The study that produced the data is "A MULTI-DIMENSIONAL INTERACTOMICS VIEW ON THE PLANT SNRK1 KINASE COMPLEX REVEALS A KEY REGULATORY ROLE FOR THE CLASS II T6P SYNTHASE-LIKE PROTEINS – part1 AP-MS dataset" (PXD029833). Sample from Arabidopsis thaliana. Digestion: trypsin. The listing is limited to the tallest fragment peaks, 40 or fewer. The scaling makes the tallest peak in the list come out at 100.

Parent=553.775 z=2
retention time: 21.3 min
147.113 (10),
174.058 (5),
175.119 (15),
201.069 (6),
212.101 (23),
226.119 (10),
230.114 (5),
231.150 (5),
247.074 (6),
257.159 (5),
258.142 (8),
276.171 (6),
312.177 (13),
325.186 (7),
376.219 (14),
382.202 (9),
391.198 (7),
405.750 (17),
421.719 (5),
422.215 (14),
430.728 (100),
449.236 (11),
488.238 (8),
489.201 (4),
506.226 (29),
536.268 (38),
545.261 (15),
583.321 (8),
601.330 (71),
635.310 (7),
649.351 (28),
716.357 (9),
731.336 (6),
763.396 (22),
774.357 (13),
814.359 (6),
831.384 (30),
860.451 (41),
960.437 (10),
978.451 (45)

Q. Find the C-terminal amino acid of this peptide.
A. Lysine (K)

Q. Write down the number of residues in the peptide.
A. It contains 9 residues.

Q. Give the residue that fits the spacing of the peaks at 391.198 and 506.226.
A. A difference of 115.028 is observed; it matches aspartate (D), residue mass 115.027.

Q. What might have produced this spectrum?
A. KFDDPQTQK
Estimated confidence: 0.99

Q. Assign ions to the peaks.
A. 147.113: y1 | 212.101: int QT-H2O | 226.119: int PQ | 230.114: int QT | 257.159: y2-H2O | 258.142: y2-NH3 | 276.171: b2 | 376.219: y3 | 391.198: b3 | 489.201: b4-NH3 | 506.226: b4 | 545.261: parent-NH3++ | 583.321: y5-H2O | 601.330: y5 | 716.357: y6 | 731.336: b6 | 831.384: y7 | 960.437: b8 | 978.451: y8

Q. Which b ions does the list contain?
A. b2, b3, b4, b6 and b8.

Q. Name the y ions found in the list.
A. y1, y3, y5, y6, y7 and y8.

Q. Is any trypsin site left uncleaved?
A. 1, C-terminal to K1.